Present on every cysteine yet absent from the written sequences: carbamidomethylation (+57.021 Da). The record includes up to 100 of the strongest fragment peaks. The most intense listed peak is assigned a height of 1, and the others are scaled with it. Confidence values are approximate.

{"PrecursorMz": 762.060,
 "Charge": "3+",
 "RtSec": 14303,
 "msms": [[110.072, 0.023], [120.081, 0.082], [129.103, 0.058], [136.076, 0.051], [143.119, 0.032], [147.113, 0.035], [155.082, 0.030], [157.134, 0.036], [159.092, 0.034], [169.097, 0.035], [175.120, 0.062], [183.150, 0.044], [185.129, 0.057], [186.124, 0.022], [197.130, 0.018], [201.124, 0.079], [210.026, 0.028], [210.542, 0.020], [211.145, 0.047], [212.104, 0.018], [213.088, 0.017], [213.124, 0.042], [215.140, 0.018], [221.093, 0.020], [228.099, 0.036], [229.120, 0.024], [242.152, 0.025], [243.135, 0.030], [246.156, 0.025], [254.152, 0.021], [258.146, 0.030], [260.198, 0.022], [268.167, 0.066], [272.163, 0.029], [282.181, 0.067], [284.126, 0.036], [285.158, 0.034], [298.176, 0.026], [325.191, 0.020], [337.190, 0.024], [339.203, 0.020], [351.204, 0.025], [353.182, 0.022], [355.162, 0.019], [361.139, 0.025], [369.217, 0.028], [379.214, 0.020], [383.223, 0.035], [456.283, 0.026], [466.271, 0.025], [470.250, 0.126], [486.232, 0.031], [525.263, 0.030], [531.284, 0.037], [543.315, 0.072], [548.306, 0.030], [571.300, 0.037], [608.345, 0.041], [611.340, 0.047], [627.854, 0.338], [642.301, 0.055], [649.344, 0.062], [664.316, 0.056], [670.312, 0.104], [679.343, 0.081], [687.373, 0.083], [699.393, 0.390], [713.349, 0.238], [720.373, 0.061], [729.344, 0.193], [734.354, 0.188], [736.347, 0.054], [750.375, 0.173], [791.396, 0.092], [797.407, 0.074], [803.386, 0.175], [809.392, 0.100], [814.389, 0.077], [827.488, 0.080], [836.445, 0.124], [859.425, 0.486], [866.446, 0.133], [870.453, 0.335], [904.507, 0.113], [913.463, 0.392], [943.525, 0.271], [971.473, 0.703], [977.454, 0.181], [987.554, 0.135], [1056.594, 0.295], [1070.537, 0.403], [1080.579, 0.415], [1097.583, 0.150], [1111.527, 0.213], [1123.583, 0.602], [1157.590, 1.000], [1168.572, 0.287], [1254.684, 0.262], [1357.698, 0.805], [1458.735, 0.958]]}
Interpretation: LASSADPALTSLSVLECVSHAR
Probability correct: 99%
Share of listed intensity explained: 41%; Precursor neutral mass: 2283.158 Da
Annotation:
110.072: imm H
157.134: a2
175.120: y1
185.129: b2
246.156: y2
254.152: b3-H2O
272.163: b3
282.181: int PAL
284.126: int ADP
285.158: y5(2+)
355.162: int ADPA
470.250: y4
486.232: y8(2+)
642.301: b7
679.343: y12(2+)
713.349: b8
729.344: y6
870.453: y16(2+)
971.473: y8
1070.537: y9
1157.590: y10
1357.698: y12
1458.735: y13

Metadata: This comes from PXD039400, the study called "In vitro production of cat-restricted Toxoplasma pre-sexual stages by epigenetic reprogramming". Species listed for the study: Homo sapiens and Toxoplasma gondii RH. Peptides were produced with trypsin as the protease. MS/MS acquired on Q Exactive HF.